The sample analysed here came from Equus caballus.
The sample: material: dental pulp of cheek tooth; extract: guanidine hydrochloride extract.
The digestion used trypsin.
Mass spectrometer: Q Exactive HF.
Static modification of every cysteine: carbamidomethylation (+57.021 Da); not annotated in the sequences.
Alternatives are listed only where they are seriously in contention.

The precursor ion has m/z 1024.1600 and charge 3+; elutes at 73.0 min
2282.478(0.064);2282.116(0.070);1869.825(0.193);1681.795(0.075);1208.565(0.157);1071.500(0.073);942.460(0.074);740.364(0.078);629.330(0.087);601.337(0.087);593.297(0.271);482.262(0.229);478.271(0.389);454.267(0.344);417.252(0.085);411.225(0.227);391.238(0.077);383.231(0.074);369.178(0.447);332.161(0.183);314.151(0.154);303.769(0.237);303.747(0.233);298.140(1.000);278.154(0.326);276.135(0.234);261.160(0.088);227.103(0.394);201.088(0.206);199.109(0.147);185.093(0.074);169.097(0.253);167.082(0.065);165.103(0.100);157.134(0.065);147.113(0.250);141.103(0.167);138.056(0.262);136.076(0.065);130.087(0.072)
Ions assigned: {"y1-NH3": 130.09, "a2": 141.10, "y1": 147.11, "internal-PS-H2O": 167.08, "b2": 169.10, "internal-PS": 185.09, "internal-PE-CO": 199.11, "internal-EA": 201.09, "internal-PE": 227.10, "internal-LF": 261.16, "internal-FQ": 276.14, "y2": 278.15, "b3": 298.14, "internal-PSF-H2O": 314.15, "internal-PSF": 332.16, "b4": 369.18, "y3": 391.24, "internal-PEAL": 411.23, "a5": 454.27, "y4": 478.27, "b5": 482.26, "y5": 593.30, "a6": 601.34, "b6": 629.33, "y6": 740.36, "y8": 942.46, "y9": 1071.50, "y10": 1208.57, "y17": 1869.83}
Interpretation: APEALFQPSFLGMESSGIHETTFN(deam)SIMK
Conf.: 0.99
Other candidates: -
Chemical formula: C137H208N32O44S2
Theoretical neutral mass: 3069.4464 Da
Matched intensity: 83%
Cleavages seen: 15 of 27
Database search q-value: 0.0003
Observed mass: 3069.458 Da